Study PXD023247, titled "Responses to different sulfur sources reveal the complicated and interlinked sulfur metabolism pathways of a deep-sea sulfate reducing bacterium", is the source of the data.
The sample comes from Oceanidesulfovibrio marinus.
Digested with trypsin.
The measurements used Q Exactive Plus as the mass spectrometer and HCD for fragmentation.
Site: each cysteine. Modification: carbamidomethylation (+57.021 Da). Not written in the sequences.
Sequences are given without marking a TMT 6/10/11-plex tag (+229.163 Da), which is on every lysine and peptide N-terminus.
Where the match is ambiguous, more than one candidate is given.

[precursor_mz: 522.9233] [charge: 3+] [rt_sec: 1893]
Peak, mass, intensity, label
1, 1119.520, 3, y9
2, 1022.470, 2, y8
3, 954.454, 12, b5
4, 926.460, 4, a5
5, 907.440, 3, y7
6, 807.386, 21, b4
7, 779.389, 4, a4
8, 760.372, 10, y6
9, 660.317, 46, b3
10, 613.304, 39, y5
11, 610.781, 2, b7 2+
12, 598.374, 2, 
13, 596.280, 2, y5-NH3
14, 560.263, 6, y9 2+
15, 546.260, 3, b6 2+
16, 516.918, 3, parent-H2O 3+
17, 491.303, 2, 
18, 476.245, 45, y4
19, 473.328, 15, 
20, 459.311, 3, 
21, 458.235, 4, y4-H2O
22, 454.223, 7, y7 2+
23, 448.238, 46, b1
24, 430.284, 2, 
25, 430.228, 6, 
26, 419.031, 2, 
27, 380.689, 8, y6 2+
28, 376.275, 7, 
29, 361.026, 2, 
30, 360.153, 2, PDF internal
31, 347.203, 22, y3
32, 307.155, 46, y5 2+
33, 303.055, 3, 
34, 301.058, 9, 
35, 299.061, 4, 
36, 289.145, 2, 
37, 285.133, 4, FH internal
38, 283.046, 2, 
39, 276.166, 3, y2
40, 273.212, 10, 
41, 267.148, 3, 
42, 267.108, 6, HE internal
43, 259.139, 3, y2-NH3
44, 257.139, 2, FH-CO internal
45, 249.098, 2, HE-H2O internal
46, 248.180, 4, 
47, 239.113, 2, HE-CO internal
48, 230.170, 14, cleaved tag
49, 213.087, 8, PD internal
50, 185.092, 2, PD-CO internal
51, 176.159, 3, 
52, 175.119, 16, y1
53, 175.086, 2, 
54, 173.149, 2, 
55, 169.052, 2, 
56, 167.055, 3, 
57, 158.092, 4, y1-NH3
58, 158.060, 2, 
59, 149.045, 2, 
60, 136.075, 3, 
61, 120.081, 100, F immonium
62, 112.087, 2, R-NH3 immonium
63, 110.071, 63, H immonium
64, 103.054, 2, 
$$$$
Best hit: W[Dioxidation]PDFFHEATR (very likely)
Modified residues: dioxidation on W1
Calculated monoisotopic mass: 1565.7466 Da
Mass error: +0.9 ppm
Matched intensity: 85%
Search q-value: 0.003
Source protein: Methylenetetrahydrofolate reductase (metF, A0A6P1ZMM6)
Position in protein: 27-36
Measured neutral mass: 1565.748 Da